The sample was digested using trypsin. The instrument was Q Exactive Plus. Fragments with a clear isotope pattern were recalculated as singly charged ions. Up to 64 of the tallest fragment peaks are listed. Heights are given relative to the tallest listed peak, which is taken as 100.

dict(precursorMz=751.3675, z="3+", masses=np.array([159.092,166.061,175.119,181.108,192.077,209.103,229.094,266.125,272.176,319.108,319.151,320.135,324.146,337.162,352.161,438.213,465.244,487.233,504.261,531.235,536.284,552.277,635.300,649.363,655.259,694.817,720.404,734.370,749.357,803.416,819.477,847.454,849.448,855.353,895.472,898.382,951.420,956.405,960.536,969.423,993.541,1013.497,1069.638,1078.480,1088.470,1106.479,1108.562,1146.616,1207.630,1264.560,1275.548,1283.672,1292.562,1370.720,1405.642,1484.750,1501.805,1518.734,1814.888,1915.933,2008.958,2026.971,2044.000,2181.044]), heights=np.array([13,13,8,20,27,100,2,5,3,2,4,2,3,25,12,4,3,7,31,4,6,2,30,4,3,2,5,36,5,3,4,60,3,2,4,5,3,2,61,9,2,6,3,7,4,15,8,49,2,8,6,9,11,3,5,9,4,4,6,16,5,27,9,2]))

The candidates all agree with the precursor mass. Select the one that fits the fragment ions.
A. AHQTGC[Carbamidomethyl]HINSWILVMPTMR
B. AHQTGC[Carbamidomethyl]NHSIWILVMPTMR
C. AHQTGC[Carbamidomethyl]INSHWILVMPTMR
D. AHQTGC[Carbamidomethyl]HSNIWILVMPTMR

Candidate C.

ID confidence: 99%
Fragment assignments:
mz,ion
175.119,y1
504.261,y4
635.300,y5
734.370,y6
847.454,y7
960.536,y8
1146.616,y9
1283.672,y10
1370.720,y11
1484.750,y12
1814.888,y15
1915.933,y16
2044.000,y17
2181.044,y18
209.103,b2
337.162,b3
438.213,b4
655.259,b6
969.423,b9
1106.479,b10
1292.562,b11
1405.642,b12
1518.734,b13
487.233,y4-NH3
2026.971,y17-NH3
1013.497,y17-H2O++
319.151,b3-H2O
320.135,b3-NH3
951.420,b9-H2O
1088.470,b10-H2O
694.817,b12-NH3++
181.108,a2
1078.480,a10
1264.560,a11
266.125,int(HQ)
319.108,int(TGC[Carbamidomethyl])
324.146,int(HW)
159.092,imm W